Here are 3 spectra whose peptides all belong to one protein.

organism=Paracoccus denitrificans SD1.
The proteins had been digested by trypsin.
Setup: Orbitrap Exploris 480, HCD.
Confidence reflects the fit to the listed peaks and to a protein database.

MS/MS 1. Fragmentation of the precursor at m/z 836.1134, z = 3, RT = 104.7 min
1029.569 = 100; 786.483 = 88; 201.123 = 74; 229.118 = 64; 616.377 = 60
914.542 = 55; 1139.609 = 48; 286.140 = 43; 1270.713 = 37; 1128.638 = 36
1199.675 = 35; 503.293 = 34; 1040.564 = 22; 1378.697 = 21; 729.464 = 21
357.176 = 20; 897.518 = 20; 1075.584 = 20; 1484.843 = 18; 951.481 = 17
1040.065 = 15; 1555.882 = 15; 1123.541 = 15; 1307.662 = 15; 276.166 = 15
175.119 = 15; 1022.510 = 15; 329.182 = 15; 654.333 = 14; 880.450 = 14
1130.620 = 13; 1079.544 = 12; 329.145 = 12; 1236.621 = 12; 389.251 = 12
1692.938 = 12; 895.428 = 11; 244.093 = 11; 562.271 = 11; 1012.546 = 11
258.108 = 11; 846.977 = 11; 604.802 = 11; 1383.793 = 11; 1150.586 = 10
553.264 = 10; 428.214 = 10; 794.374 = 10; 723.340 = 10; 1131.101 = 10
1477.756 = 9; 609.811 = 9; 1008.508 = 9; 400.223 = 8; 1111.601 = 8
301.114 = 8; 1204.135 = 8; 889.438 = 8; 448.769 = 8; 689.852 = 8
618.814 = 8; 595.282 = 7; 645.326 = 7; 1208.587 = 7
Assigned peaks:
175.119,y1 +R
276.166,y2 +T
389.251,y3 +L
503.293,y4 +N
616.377,y5 +L
729.464,y6 +I
786.483,y7 +G
914.542,y8 +Q
1029.569,y9 +D
1128.638,y10 +V
1199.675,y11 +A
1270.713,y12 +A
1383.793,y13 +I
1484.843,y14 +T
1555.882,y15 +A
1692.938,y16 +H
846.977,y16^2+
1040.065,y20^2+
1075.584,y21^2+ +A
1139.609,y23^2+ +GA
1204.135,y24^2+ +E
229.118,b2 +VE
286.140,b3 +G
357.176,b4 +A
428.214,b5 +A
1123.541,b12
562.271,b12^2+
1236.621,b13 +I
618.814,b13^2+
1307.662,b14 +A
654.333,b14^2+
1378.697,b15 +A
689.852,b15^2+
1477.756,b16 +V
889.438,b19^2+ +DQG
897.518,y8-NH3
448.769,y8-H2O^2+
1012.546,y9-NH3
1111.601,y10-NH3
1131.101,y23-NH3^2+
553.264,b12-H2O^2+
609.811,b13-H2O^2+
645.326,b14-H2O^2+
201.123,a2
329.182,a4
244.093,internal-DQ
258.108,internal-EGA
301.114,internal-DQG
329.145,internal-EGAA
1040.564,y20^2+ 13C
Match: VEGAAGETVHATIAAVDQGILNLTR
Confidence: 99%

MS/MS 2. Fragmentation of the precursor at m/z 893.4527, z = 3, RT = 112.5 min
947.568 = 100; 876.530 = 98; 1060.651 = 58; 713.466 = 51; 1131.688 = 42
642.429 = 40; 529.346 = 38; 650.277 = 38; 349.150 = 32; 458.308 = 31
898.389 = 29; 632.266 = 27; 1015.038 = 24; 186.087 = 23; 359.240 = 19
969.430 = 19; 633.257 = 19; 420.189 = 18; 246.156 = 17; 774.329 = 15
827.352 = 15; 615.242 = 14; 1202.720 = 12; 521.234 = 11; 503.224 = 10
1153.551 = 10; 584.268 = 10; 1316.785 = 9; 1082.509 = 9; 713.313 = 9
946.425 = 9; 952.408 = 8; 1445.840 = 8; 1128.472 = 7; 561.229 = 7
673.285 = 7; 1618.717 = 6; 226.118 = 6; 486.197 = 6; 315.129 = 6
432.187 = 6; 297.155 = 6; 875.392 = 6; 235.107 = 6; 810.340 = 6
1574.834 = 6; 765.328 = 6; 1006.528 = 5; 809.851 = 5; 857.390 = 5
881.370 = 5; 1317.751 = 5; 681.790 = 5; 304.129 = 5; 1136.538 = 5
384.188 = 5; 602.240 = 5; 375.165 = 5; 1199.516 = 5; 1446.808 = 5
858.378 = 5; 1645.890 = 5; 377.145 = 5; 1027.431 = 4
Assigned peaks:
246.156,y2 +AR
359.240,y3 +L
458.308,y4 +V
529.346,y5 +A
642.429,y6 +L
713.466,y7 +A
876.530,y8 +Y
947.568,y9 +A
1060.651,y10 +L
1131.688,y11 +A
1202.720,y12 +A
1645.890,y16
1015.038,y21^2+
186.087,b2 +AN
349.150,b3 +Y
420.189,b4 +A
521.234,b5 +T
650.277,b6 +E
875.392,b9 +PGA
946.425,b10 +A
1006.528,y21-NH3^2+
503.224,b5-H2O
632.266,b6-H2O
633.257,b6-NH3
226.118,internal-PGA
235.107,internal-YA
297.155,internal-PGAA
315.129,internal-ENA
384.188,internal-PGAAS
Match: ANYATEPGAASAEENAALAYALAVLAR
Confidence: 99%

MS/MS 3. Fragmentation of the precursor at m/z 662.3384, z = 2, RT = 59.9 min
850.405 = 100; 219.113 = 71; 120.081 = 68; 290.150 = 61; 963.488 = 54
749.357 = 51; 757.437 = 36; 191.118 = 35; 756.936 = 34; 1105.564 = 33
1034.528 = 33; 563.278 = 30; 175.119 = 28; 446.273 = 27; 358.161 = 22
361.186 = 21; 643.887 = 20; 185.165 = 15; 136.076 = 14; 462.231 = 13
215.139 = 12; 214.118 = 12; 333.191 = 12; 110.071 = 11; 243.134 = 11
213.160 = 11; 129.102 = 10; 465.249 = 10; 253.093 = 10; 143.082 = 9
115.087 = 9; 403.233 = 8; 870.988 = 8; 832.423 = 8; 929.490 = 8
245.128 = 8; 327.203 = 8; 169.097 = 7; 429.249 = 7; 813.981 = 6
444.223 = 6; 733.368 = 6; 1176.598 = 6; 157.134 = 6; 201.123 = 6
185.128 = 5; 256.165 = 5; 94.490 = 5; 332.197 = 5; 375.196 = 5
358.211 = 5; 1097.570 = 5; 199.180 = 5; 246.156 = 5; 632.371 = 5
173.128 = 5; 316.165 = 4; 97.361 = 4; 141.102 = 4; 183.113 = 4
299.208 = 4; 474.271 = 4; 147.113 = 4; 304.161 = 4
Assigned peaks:
175.119,y1 +R
304.161,y2 +E
375.196,y3 +A
462.231,y4 +S
563.278,y5 +T
749.357,y6 +W
850.405,y7 +T
963.488,y8 +L
1034.528,y9 +A
1105.564,y10 +A
1176.598,y11 +A
219.113,b2 +FA
290.150,b3 +A
361.186,b4 +A
474.271,b5 +L
444.223,y4-H2O
191.118,a2
333.191,a4
446.273,a5
115.087,internal-AA-CO
143.082,internal-AA
157.134,internal-AL-CO
185.128,internal-AL
214.118,internal-AAA
215.139,internal-LT
256.165,internal-AAL
327.203,internal-AAAL
120.081,immonium F
Match: FAAALTWTSAER
Confidence: 99%

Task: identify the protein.
Alpha-2-macroglobulin domain protein (Pden_2364, A1B4L0).